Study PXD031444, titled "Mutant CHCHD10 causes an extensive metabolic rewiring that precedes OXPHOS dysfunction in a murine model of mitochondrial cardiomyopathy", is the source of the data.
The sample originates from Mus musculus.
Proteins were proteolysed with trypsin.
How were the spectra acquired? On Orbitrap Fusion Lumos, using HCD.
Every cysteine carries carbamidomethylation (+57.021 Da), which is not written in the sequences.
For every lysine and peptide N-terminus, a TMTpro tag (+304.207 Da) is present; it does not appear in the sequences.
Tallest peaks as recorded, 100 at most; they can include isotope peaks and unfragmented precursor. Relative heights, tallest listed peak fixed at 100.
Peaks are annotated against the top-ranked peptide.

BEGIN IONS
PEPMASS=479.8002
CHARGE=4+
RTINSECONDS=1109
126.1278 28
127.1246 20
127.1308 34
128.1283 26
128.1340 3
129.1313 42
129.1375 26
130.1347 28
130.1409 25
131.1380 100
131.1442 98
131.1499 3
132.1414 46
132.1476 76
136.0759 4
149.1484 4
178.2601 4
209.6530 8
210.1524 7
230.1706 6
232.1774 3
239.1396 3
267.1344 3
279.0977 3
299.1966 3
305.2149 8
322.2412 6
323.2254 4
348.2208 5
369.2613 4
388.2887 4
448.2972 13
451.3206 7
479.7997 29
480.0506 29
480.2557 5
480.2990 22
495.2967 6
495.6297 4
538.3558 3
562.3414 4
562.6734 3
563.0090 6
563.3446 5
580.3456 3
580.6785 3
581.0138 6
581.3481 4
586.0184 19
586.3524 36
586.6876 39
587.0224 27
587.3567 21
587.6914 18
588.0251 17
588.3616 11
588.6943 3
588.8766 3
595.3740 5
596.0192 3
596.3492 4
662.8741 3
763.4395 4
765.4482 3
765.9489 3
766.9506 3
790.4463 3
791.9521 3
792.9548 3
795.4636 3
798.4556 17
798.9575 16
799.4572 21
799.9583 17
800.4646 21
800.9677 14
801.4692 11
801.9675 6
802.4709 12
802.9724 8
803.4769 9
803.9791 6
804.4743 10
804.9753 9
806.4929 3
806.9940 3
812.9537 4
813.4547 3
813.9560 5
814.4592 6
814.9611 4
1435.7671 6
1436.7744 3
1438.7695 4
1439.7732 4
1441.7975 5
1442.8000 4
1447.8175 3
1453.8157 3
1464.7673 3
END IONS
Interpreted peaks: 451.32 -> y1 +K, 538.36 -> y2 +S, 595.37 -> y3 +G, 369.26 -> b1++ +K, 479.80 -> precursor++++, 305.21 -> tag ion, 126.13 -> reporter ion, 127.12 -> reporter ion, 127.13 -> reporter ion, 128.13 -> reporter ion, 128.13 -> reporter ion, 129.13 -> reporter ion, 129.14 -> reporter ion, 130.13 -> reporter ion, 130.14 -> reporter ion, 131.14 -> reporter ion, 131.14 -> reporter ion, 131.15 -> reporter ion, 132.14 -> reporter ion, 132.15 -> reporter ion, 480.05 -> precursor++++ iso1, 480.30 -> precursor++++ iso2
Proposed peptide: KIARDEGSK, strong, 90%
Modified residues: only the fixed ones; Calculated mass: 1915.1672 Da; Explained intensity: 53%; Source protein: ADP/ATP translocase 2 (Slc25a5, P51881); Residues: 260-268; Order not shown by the fragments: I2-E6